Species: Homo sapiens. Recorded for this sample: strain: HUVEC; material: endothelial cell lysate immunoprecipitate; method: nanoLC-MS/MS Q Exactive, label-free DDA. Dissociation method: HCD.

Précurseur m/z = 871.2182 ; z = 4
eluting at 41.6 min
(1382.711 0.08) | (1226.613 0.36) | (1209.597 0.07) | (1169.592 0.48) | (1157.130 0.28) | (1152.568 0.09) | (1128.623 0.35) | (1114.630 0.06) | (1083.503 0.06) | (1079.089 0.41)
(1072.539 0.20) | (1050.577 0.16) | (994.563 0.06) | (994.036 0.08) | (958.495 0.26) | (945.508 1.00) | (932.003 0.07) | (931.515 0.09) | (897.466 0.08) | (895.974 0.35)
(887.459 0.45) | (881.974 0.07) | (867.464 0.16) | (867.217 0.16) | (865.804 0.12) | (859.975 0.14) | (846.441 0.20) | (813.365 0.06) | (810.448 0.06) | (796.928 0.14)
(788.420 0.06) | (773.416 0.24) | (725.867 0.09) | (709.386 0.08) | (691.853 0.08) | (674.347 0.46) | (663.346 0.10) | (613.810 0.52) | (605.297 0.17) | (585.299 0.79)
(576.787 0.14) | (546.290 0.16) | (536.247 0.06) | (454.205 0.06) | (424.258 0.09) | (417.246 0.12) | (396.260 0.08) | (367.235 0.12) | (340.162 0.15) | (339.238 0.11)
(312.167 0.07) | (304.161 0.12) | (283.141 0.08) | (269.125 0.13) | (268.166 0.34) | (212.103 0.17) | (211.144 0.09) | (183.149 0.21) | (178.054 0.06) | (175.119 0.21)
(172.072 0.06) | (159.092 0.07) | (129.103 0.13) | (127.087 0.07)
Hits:
1) GNPASDEIKRLPGDIQVVPIGVGPNANVQELER [99%]
Modified residues: none
Molecular formula: C150H249N45O50
Calculated monoisotopic mass: 3480.8325 Da
Matched intensity: 84%
Bonds covered: 21 of 32
From protein: von Willebrand factor (VWF, P04275)
Location: 1609-1641
Organism: Homo sapiens
Precursor neutral mass: 3480.844 Da
Residues the ladder does not order: G1-N2, S5-D14, I15-Q16
Fragment ions:
(1382.711 0.08) "y13" | (1226.613 0.36) "y11" | (1209.597 0.07) "y11-NH3" | (1169.592 0.48) "y10" | (1157.130 0.28) "b23++" | (1152.568 0.09) "y10-NH3" | (1128.623 0.35) "b22++" | (1114.630 0.06) "?" | (1083.503 0.06) "?" | (1079.089 0.41) "b21++"
(1072.539 0.20) "y9" | (1050.577 0.16) "b20++" | (994.563 0.06) "?" | (994.036 0.08) "b19++" | (958.495 0.26) "y8" | (945.508 1.00) "b18++" | (932.003 0.07) "?" | (931.515 0.09) "?" | (897.466 0.08) "?" | (895.974 0.35) "b17++"
(887.459 0.45) "y7" | (881.974 0.07) "?" | (867.464 0.16) "?" | (867.217 0.16) "?" | (865.804 0.12) "b26+++" | (859.975 0.14) "?" | (846.441 0.20) "b16++" | (813.365 0.06) "?" | (810.448 0.06) "?" | (796.928 0.14) "y15++"
(788.420 0.06) "?" | (773.416 0.24) "y6" | (725.867 0.09) "b14++" | (709.386 0.08) "?" | (691.853 0.08) "y13++" | (674.347 0.46) "y5" | (663.346 0.10) "y12++" | (613.810 0.52) "y11++" | (605.297 0.17) "y11-NH3++" | (585.299 0.79) "y10++"
(576.787 0.14) "y10-NH3++" | (546.290 0.16) "y4" | (536.247 0.06) "?" | (454.205 0.06) "?" | (424.258 0.09) "internal-QVVP" | (417.246 0.12) "y3" | (396.260 0.08) "?" | (367.235 0.12) "internal-VPIG" | (340.162 0.15) "b4" | (339.238 0.11) "?"
(312.167 0.07) "a4" | (304.161 0.12) "y2" | (283.141 0.08) "internal-NPA" | (269.125 0.13) "b3" | (268.166 0.34) "internal-LPG" | (212.103 0.17) "internal-NP" | (211.144 0.09) "internal-LP" | (183.149 0.21) "internal-LP-CO" | (178.054 0.06) "?" | (175.119 0.21) "y1"
(172.072 0.06) "b2" | (159.092 0.07) "?" | (129.103 0.13) "?" | (127.087 0.07) "?"